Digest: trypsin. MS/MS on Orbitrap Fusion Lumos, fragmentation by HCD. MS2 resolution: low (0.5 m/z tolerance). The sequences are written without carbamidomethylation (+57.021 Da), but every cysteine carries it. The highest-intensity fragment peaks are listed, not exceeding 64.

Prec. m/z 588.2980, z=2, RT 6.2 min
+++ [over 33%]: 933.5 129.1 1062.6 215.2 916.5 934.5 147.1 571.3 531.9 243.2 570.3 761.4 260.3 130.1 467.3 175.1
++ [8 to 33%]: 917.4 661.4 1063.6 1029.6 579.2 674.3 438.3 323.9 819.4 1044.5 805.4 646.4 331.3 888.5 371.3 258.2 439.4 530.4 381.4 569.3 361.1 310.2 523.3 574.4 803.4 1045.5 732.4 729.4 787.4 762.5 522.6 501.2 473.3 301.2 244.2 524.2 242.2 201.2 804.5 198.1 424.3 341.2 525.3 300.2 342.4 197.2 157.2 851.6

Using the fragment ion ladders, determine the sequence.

Precursor m/z 588.2980, charge 2+, neutral mass 1174.581 Da.

The y ladder begins at 19.018 (water plus a proton) and is read from the C-terminus:
y1 147.1: +128.1 = K/Q
y2 260.3: +113.2 = L/I
y ion 646.4: +386.1 = an unread stretch
y ion 761.4: +115.0 = D
y ion 933.5: +172.1 = maybe A + T, or D + G; order not shown
y ion 1062.6: +129.1 = E
Remainder from the last y ion to MH+: 113.0 = L/I

b series (read from the N-terminus; start 1.007, a proton):
b2 243.2: +242.2 = maybe E + L/I, or K/Q + N; order not shown
b3 300.2: +57.0 = G
b ion 787.4: +487.2 = an unread stretch
b ion 916.5: +129.1 = E
b ion 1029.6: +113.1 = L/I
Remainder from the last b ion to MH+ minus water: 128.0 = K/Q

The complement of y 761.4 lies 115.0 from b 300.2: D
The complement of y 646.4 lies 257.2 from b 787.4: maybe A + W, or C(+57.02) + P, or E + K/Q, or R + T; order not shown

From these steps alone: LEGDD(257.2 Da)EL(K/Q). L = Leu or Ile.

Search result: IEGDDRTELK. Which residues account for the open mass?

The gap of 257.2 is RT, calculated 257.149.
The peptide's calculated mass is 1174.583 Da.

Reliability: 99%
Labelled peaks: 129.1 [y1-18]; 147.1 [y1]; 215.2 [a2]; 242.2 [y2-18]; 243.2 [b2]; 260.3 [y2]; 300.2 [b3]; 323.9 [y5^2+]; 371.3 [y3-18]; 381.4 [y6^2+]; 467.3 [y8^2+]; 473.3 [y4-17]; 531.9 [y9^2+]; 646.4 [y5]; 761.4 [y6]; 762.5 [y6 iso1]; 787.4 [b7]; 888.5 [a8]; 916.5 [b8]; 917.4 [b8 iso1]; 933.5 [y8]; 934.5 [y8 iso1]; 1029.6 [b9]; 1044.5 [y9-18]; 1062.6 [y9]; 1063.6 [y9 iso1]